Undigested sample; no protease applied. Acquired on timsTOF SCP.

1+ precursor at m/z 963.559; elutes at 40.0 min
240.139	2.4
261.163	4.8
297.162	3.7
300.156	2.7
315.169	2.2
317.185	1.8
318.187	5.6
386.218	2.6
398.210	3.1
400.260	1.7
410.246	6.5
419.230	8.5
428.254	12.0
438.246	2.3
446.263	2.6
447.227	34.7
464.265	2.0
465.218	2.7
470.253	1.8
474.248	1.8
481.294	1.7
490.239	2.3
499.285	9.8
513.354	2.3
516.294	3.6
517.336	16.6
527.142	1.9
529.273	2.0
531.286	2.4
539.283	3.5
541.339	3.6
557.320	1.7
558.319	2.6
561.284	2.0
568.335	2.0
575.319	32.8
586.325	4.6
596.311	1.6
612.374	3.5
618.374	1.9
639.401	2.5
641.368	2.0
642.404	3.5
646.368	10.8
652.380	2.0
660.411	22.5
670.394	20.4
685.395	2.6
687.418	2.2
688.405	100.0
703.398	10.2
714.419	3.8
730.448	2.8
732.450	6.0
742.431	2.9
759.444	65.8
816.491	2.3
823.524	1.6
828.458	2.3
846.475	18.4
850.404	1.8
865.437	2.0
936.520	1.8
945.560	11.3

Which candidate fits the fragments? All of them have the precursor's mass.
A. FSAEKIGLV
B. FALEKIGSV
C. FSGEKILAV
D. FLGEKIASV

Choice D (FLGEKIASV). Ion types: b and y; matched: 2 for A, 3 for B, 2 for C and 11 for D.

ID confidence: high, 99%
Peak labels:
ion	m/z
b6	688.41
b7	759.44
b4	447.23
b5	575.32
a6	660.41
b6-H2O	670.39
b8	846.48
y5	517.34
int LGEK	428.25
precursor-H2O	945.56
y6	646.37
y7	703.40
a4	419.23
b3	318.19
b2	261.16
int GEK-H2O	297.16
b7-NH3	742.43
int LGE	300.16
y7-H2O	685.40
y8	816.49
b8-H2O	828.46
int GEK	315.17
int KIAS	400.26
b5-H2O	557.32